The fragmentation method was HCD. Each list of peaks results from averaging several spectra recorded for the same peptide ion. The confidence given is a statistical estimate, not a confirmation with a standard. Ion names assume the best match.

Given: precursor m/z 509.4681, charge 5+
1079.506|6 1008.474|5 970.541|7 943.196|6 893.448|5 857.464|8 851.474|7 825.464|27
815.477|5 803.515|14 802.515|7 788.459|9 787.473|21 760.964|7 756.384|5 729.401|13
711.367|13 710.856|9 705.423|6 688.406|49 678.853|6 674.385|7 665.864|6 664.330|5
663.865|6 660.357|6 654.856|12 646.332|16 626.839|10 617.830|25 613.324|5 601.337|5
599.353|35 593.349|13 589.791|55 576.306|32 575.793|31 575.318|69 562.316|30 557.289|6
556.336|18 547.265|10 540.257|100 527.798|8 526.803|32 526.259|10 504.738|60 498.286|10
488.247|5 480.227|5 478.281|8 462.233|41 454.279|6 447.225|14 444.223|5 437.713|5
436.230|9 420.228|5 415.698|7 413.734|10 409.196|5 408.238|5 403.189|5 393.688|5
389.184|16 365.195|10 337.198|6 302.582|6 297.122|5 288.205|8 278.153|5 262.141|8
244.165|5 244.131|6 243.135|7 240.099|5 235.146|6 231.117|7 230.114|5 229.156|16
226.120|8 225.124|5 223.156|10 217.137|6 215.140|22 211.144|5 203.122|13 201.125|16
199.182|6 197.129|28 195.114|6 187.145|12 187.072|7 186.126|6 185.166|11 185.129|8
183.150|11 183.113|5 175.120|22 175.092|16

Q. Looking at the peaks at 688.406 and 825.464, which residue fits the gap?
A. The spacing of 137.058 matches histidine (H), whose residue mass is 137.059.

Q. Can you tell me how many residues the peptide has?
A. Peptide length = 23 residues.

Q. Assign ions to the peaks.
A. 175.120 y1; 187.072 b2; 215.140 LE-CO internal; 225.124 LE-H2O internal; 243.135 LE internal; 365.195 GGLH internal; 409.196 RHD internal; 444.223 y4-H2O; 447.225 b7++; 462.233 y4; 480.227 RHDA internal; 498.286 y9++; 504.738 b8++; 526.803 y10++; 540.257 b9++; 562.316 y11++; 575.318 y5; 589.791 b10++; 617.830 y12-H2O++; 626.839 y12++; 646.332 b11++; 688.406 y6; 710.856 b12++; 711.367 b12++ iso1; 756.384 b6; 825.464 y7; 893.448 b7; 1008.474 b8; 1079.506 b9

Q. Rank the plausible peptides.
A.
* ADWQVRHDAVLEAGGLHIIGTER (confidence 0.99)

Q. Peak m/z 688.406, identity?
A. The peak at m/z 688.406 comes from y6, that is, the last 6 residues (IIGTER), charge 1+.

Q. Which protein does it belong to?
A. Protein translocase subunit SecA (secA, P10408), residues 539 to 561.